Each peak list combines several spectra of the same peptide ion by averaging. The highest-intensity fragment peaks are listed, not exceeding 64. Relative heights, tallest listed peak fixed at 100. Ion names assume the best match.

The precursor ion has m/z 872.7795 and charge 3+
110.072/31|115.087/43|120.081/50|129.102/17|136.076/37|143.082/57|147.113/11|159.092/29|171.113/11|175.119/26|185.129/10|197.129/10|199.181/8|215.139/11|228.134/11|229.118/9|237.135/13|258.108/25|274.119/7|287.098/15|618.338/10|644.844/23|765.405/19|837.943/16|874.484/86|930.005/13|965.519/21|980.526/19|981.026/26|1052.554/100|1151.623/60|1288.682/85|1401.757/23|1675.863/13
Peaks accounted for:
m/z 110.072: Imm-H
m/z 115.087: a2
m/z 120.081: Imm-F
m/z 143.082: b2
m/z 159.092: Imm-W
m/z 175.119: y1
m/z 185.129: int AI
m/z 197.129: int LT-H2O
m/z 215.139: int LT
m/z 228.134: int NL
m/z 237.135: int HV
m/z 258.108: b3
m/z 274.119: int SW
m/z 287.098: int N(+0.98)GN
m/z 618.338: y5
m/z 644.844: y11^2
m/z 765.405: y6
m/z 837.943: y14^2
m/z 930.005: y16^2
m/z 965.519: y8
m/z 980.526: y17^2
m/z 981.026: y17^2 M+1
m/z 1052.554: y9
m/z 1151.623: y10
m/z 1288.682: y11
m/z 1401.757: y12
ID: AADN(+0.98)GNLTAISWIHVSSLFLQAMR - moderate; alternatively AADNGN(+0.98)LTAISWIHVSSLFLQAMR - very weak
From protein: PTS system mannose-specific EIIC component (manY, P69801) | Residues: 127-150 | Species: Escherichia coli

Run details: Sample from Escherichia coli. Fragmentation mode: HCD.